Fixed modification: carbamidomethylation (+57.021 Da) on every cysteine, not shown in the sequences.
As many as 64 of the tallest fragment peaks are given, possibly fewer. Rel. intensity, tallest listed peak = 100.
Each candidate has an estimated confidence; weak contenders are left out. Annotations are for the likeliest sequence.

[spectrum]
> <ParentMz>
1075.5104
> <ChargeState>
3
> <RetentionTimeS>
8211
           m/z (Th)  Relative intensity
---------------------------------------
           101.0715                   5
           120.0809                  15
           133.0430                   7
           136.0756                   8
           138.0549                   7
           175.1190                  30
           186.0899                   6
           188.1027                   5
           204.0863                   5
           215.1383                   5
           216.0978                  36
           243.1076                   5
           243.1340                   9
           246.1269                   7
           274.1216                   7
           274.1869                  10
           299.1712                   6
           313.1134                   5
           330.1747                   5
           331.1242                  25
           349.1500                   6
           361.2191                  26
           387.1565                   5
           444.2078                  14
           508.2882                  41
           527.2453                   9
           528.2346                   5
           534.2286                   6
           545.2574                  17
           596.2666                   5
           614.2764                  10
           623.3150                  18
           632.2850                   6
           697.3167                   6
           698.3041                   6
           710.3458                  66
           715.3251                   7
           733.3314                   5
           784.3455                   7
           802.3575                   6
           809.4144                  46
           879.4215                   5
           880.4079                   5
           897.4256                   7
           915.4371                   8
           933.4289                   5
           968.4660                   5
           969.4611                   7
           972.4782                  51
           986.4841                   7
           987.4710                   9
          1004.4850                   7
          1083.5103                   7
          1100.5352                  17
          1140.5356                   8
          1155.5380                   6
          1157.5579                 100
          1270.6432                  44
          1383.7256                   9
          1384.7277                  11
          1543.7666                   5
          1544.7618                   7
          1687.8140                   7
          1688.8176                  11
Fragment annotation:
imm(Q)	101.0715
imm(F)	120.0809
imm(C(cam))	133.0430
imm(Y)	136.0756
y1	175.1190
a2	188.1027
internal-LT	215.1383
b2	216.0978
internal-NQ	243.1076
internal-CI-CO	246.1269
internal-CI	274.1216
y2	274.1869
internal-LGQ	299.1712
b3-H2O	313.1134
b3	331.1242
internal-GQY	349.1500
y3	361.2191
b4	444.2078
y4	508.2882
b5-H2O	527.2453
b5-NH3	528.2346
b5	545.2574
b6-H2O	614.2764
y5	623.3150
b6	632.2850
y6	710.3458
b7-H2O	715.3251
b7	733.3314
b8-H2O	802.3575
y7	809.4144
b9-H2O	915.4371
y8	972.4782
b10-H2O	986.4841
b10-NH3	987.4710
b10	1004.4850
y9-NH3	1083.5103
y9	1100.5352
y10-NH3	1140.5356
y10	1157.5579
y11	1270.6432
y12	1383.7256
y12 iso1	1384.7277
y13	1543.7666
y13 iso1	1544.7618
y15	1687.8140
y15 iso1	1688.8176
Possible sequences: {"NTDLTSTSLAGSNQFGSCILGQYVSDFSVR": "99%"}
Modified residues: only the fixed ones
Monoisotopic mass: 3223.5092 Da
Share of listed intensity explained: 88%
Backbone bonds with an ion: 21 of 29
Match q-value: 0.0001
From protein: Metal transporter CNNM4 (Cnnm4, Q69ZF7)
Protein positions: 668-697
Species: Mus musculus
Neutral mass: 3223.509 Da

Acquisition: The sample originates from Mus musculus. The sample: genotype: wild type; material: intestine; extract: integral membrane fraction (carbonate-extracted); time: adult. Protein cleavage by trypsin.